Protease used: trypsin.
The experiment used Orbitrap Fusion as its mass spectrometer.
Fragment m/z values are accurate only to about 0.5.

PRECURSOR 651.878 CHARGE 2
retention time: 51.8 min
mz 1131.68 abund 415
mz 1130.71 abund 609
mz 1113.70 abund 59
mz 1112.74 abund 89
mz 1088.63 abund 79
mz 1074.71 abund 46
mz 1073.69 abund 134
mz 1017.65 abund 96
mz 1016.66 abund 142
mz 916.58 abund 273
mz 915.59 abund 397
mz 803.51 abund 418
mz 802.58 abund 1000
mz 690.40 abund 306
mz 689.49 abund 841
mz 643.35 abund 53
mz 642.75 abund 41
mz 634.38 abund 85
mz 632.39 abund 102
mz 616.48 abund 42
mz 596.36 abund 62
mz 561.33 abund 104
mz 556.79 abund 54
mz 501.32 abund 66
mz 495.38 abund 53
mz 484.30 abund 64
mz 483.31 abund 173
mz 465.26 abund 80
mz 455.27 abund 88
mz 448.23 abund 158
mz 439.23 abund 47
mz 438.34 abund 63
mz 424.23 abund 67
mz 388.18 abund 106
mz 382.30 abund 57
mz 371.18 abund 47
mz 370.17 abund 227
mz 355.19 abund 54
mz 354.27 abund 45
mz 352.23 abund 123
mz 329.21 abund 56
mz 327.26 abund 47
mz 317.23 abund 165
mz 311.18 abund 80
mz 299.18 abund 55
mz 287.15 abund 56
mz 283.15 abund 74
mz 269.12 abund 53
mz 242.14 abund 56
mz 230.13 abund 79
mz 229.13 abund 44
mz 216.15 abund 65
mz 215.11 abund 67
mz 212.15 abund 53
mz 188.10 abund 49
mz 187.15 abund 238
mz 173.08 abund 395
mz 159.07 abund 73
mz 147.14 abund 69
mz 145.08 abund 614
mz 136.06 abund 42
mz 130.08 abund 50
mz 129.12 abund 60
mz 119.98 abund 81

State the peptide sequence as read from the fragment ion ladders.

Precursor (2+) at m/z 651.878: neutral mass 1301.741 Da.

y ladder (C-terminus first), start = water + proton (19.018):
y1 147.14: +128.12 = K/Q
y3 317.23: +170.09 = possibly A + V, or G + L/I
y4 448.23: +131.00 = M
y5 561.33: +113.10 = L/I
y6 632.39: +71.06 = A
y7 689.49: +57.10 = G
y8 802.58: +113.09 = L/I
y9 915.59: +113.01 = L/I
y10 1016.66: +101.07 = T
y11 1073.69: +57.03 = G
y12 1130.71: +57.02 = G
What remains between the final y ion and the whole peptide (MH+)? 172.04 = possibly A + T, or D + G

b-ion series, N-terminus onward, starting at 1.007 (a proton):
b2 173.08: +172.07 = possibly A + T, or D + G
b3 230.13: +57.05 = G
b4 287.15: +57.02 = G
b5 388.18: +101.03 = T
b6 501.32: +113.14 = L/I

So far the sequence reads <gap 172.07>GGTLLGALM<gap 170.09>(K/Q), with masses in place of the unread parts. I and L are not distinguished.

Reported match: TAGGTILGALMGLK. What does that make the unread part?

- TA: calculated 172.085, observed 172.07
- GL: calculated 170.106, observed 170.09
Its calculated mass is 1301.738 Da, and the precursor gives 1301.741.

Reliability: 99%
Interpreted peaks: y1-H2O 129.12; a2 145.08; y1 147.14; b2 173.08; b3-H2O 212.15; b3 230.13; y2-H2O 242.14; b4-H2O 269.12; b4 287.15; y3-H2O 299.18; y3 317.23; b5-H2O 370.17; b5 388.18; y4 448.23; b6-H2O 483.31; b6 501.32; y5 561.33; b7-H2O 596.36; y6 632.39; y7 689.49; y7 M+1 690.40; y8 802.58; y8 M+1 803.51; y9 915.59; y9 M+1 916.58; y10 1016.66; y10 M+1 1017.65; y11 1073.69; y11 M+1 1074.71; y12-H2O 1112.74; y12 1130.71; y12 M+1 1131.68